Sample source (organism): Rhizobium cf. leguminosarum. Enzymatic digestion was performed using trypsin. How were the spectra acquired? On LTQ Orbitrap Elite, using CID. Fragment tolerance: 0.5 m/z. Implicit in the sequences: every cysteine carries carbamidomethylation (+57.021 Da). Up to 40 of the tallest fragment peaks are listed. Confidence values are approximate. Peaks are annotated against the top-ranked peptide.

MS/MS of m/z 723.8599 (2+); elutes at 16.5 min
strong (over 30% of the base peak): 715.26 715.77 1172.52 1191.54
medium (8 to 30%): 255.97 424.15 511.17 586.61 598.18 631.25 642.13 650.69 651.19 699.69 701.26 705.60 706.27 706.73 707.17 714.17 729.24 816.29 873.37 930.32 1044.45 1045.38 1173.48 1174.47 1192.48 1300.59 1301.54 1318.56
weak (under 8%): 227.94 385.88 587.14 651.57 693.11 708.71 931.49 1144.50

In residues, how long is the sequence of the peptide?
Residues: 14.

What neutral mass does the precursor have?
It is 1445.705 Da, since (m/z − 1.00728) × 2 gives that value.

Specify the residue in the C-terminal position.
That is lysine (K).

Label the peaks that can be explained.
y6 = 631.25, y12 = 1191.54, b2 +RV = 255.97, b4 +PA = 424.15, b5 +S = 511.17, b6 +S = 598.18, b7 +M = 729.24, b8 +S = 816.29, b9 +G = 873.37, b10 +G = 930.32, b11 +N = 1044.45, b12 +Q = 1172.52, b13 +Q = 1300.59, b13 2+ = 650.69, a2 = 227.94, a12 = 1144.50, y7-NH3 or a7 = 701.26, precursor-H2O 2+ = 715.26, precursor-NH3 2+ = 715.77, b10 13C = 931.49, b11 13C = 1045.38, b12 13C = 1173.48, y12 13C = 1192.48, b13 13C = 1301.54

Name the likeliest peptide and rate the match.
* RVPASSMSGGNQQK (confidence 0.99)

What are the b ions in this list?
b2, b4, b5, b6, b7, b8, b9, b10, b11, b12 and b13.

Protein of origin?
ABC transporter ATP-binding protein (A4U53_11575, A0A179C089, Rhizobium leguminosarum), residues 413 to 426; it is shared, with other genes numbering 17.

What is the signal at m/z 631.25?
m/z 631.25 is identified as y6, representing the last 6 residues (GGNQQK), charge 1+.